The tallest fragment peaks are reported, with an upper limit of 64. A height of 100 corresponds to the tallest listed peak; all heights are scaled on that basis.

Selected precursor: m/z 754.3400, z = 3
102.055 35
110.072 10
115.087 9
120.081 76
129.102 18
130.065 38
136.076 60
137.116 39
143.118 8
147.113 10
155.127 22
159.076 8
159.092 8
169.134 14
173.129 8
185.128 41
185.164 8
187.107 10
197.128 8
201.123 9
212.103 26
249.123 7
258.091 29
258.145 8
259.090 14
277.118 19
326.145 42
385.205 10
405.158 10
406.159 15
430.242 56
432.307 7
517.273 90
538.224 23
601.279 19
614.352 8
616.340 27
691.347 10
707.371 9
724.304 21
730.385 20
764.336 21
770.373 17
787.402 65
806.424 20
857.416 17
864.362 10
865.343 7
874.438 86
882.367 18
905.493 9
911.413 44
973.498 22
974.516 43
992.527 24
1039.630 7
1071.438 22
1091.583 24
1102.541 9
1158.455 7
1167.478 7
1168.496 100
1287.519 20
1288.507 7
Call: PNNPDWGTFEEVSGNVSPGTR picked at isotope +1, probable
Formula: C97H142N28O35 | Calculated monoisotopic mass: 2259.0192 Da | Intensity explained: 51% | Protein's organism: Homo sapiens | Measured neutral mass: 2259.998 Da (M+1 peak)
Marked peaks: imm E 102.06; imm F 120.08; GT internal 159.08; imm W 159.09; VS internal 187.11; b2 212.10; TF internal 249.12; EE internal 259.09; FE internal 277.12; b3 326.15; y8-H2O++ 385.21; FEE internal 406.16; y4 430.24; y5 517.27; b5 538.22; y6 616.34; b6 724.30; y7 730.39; y8-NH3 770.37; y8 787.40; y9-NH3 857.42; b8-H2O 864.36; b8-NH3 865.34; y9 874.44; b8 882.37; y10 973.50; y11 1102.54; b11 1287.52

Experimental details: Sample organism: Homo sapiens. Digest: trypsin. Fragmented using HCD.